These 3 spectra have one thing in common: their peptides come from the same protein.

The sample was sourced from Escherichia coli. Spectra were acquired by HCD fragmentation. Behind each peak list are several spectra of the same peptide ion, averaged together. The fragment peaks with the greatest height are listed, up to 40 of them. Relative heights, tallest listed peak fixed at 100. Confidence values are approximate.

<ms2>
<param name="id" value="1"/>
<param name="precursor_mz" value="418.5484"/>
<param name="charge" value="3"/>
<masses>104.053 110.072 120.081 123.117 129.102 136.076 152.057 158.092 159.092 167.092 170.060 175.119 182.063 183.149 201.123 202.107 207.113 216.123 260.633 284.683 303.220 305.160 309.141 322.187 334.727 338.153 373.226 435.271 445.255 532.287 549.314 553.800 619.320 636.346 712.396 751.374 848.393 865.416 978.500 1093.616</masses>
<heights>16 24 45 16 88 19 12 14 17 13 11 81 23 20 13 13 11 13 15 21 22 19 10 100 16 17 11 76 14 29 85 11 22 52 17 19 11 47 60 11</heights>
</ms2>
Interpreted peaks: 175.119 (y1 +R), 322.187 (y2 +F), 435.271 (y3 +L), 549.314 (y4 +N), 636.346 (y5 +S), 751.374 (y6 +D), 865.416 (y7 +N), 978.500 (y8 +L), 553.800 (y9++ +K), 158.092 (y1-NH3), 305.160 (y2-NH3), 532.287 (y4-NH3), 619.320 (y5-NH3), 848.393 (y7-NH3), 104.053 (Imm-M), 120.081 (Imm-F)
Suggested sequence: M(+15.99)KLNDSNLFR
Estimated probability: 99%
Alternative assignments: none

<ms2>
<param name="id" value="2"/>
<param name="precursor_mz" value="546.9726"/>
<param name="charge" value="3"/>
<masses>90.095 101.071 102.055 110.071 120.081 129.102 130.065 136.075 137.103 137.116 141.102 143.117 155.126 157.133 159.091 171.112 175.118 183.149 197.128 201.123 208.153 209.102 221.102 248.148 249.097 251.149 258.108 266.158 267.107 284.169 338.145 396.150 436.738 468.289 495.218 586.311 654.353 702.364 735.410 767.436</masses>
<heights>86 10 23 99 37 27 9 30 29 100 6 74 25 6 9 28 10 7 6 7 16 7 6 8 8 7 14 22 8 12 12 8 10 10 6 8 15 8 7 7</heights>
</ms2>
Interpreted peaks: 155.126 (y1 +K(+8.01)), 284.169 (y2 +E), 468.289 (y4 +AL), 654.353 (y6 +AD), 767.436 (y7 +I), 171.112 (b2 +AV), 735.410 (b7), 436.738 (b8++ +H), 586.311 (b11++ +IAD), 137.116 (y1-H2O), 266.158 (y2-H2O), 143.117 (a2), 258.108 (int ADA), 396.150 (int EEH), 495.218 (int VEEH), 102.055 (Imm-E), 110.071 (Imm-H)
Suggested sequence: AVAK(+8.01)VEEHIADALEK(+8.01)
Estimated probability: 99%
Alternative assignments: none

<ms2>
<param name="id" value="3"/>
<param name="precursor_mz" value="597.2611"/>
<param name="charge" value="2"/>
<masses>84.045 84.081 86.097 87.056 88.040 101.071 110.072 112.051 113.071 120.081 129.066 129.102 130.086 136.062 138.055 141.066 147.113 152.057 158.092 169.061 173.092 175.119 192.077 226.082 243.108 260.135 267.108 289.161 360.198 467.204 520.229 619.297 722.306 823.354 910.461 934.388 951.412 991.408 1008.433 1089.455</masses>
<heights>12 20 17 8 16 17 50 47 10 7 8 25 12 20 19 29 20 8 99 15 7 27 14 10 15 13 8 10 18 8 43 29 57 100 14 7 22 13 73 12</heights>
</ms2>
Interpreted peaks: 175.119 (y1 +R), 289.161 (y2 +N), 360.198 (y3 +A), 520.229 (y4 +C(+57.02)), 619.297 (y5 +V), 722.306 (y6 +C), 823.354 (y7 +T), 951.412 (y8 +Q), 1008.433 (y9 +G), 243.108 (b3 +NAG), 934.388 (y8-NH3), 467.204 (y8-H2O++), 991.408 (y9-NH3), 169.061 (b2-NH3), 226.082 (b3-NH3), 87.056 (a1), 158.092 (a2), 129.066 (int AG), 84.045 (Imm-Q-NH3), 101.071 (Imm-Q)
Suggested sequence: NAGQTCVC(+57.02)ANR
Estimated probability: 99%
Alternative assignments: none

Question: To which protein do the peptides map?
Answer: Succinate-semialdehyde dehydrogenase [NADP(+)] GabD (gabD, P25526).

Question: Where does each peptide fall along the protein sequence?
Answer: MKLNDSNLFR (1-10), NAGQTCVCANR (284-294), AVAKVEEHIADALEK (336-350).

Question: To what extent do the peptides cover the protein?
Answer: 36 out of 482 residues (7%).